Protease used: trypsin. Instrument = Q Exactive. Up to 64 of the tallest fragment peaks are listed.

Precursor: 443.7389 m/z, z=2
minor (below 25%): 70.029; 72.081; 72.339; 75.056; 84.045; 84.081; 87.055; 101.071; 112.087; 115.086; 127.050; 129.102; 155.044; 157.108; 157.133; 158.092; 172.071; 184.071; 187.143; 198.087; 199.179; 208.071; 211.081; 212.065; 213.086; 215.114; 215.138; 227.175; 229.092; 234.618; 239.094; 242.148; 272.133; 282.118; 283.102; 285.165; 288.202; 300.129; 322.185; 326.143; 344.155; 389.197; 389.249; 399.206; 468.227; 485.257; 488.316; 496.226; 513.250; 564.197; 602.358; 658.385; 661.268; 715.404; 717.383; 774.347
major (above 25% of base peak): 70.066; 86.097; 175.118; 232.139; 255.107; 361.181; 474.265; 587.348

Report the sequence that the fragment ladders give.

The neutral mass of the precursor (m/z 443.7389, 2+) is 885.463 Da.

Beginning at water plus a proton (19.018), read the y ions from the C-terminus:
y1 175.118: +156.100 = R
y2 232.139: +57.021 = G
y3 361.181: +129.042 = E
y4 474.265: +113.084 = L/I
y5 587.348: +113.083 = L/I
y6 658.385: +71.037 = A
y7 715.404: +57.019 = G
MH+ exceeds the last y ion by 171.07, corresponding to a gap that fits G + N (order open)

We read the b series from the N-terminus, starting from a proton (1.007):
b2 172.071: +171.064 = a gap that fits G + N (order open)
b3 229.092: +57.021 = G
b4 300.129: +71.037 = A

So far the sequence reads [gap 171.064]GALLEGR, with masses in place of the unread parts. I and L are not distinguished.

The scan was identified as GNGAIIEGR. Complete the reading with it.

GN accounts for the 171.064 gap (calc. 171.064).
Whole peptide: calculated 885.467 Da, measured 885.463.

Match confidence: confident, 99%
Peaks accounted for: imm L/I (86.097) | y4 (474.265) | y5 (587.348) | y2 (232.139) | y1 (175.118) | y3 (361.181) | b2 (172.071) | b4-NH3 (283.102) | b3 (229.092) | y7 (715.404) | int II-CO (199.179) | imm N (87.055) | y1-NH3 (158.092) | b2-NH3 (155.044) | imm R-NH3 (112.087) | b3-H2O (211.081) | b3-NH3 (212.065) | y6 (658.385) | b4-H2O (282.118) | y1-H2O (157.108) | int II (227.175) | y2-NH3 (215.114) | int GAI (242.148) | a4 (272.133) | b4 (300.129) | y3-NH3 (344.155) | imm E-H2O (84.045)
Likely interfering peptide: RQNNPDNVTLR [z=3] - b2 (285.165) | y2 (288.202) | y3 (389.249) | b3 (399.206) | y4 (488.316) | b4 (513.250) | y5 (602.358) | y6 (717.383)